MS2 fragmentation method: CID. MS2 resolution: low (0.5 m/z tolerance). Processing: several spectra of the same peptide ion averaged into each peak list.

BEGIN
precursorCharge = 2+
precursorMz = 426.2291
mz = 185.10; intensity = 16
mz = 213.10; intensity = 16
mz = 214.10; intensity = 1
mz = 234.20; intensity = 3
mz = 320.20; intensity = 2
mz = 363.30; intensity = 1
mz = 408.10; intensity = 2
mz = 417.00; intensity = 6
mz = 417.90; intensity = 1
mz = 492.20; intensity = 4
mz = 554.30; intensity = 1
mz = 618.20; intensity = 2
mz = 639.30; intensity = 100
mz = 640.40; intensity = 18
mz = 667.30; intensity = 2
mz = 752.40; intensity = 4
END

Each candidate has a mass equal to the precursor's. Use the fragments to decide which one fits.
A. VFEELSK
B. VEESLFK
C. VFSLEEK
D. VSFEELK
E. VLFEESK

E
Series b and y, matched ions: 3 for A, 1 for B, 1 for C, 1 for D and 8 for E.

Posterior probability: 99%
Peak identities:
185.10: a2
213.10: b2
234.20: y2
492.20: y4
639.30: y5
640.40: y5 13C
752.40: y6